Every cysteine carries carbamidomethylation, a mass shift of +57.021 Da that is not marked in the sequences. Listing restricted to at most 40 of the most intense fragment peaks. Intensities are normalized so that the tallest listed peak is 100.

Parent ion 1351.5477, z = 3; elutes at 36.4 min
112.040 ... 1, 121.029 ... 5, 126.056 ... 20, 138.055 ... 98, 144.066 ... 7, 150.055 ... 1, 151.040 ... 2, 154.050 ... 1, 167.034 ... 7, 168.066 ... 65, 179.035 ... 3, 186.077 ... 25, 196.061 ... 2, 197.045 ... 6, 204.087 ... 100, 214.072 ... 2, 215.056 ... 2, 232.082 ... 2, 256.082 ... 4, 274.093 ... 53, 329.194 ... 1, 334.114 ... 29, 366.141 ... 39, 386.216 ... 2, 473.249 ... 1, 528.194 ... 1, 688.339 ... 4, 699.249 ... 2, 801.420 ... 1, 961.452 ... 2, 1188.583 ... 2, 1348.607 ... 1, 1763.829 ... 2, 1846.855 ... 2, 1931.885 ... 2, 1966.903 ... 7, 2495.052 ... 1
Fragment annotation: no ion series assigned
Proposed sequence: none found
Observed mass: 4051.621 Da

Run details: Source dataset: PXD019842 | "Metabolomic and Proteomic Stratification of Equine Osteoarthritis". Sample: Equus caballus. Recorded for this sample: material: synovial fluid; extract: native (no depletion). The protein sample was treated with trypsin for digestion. Data were collected on Q Exactive.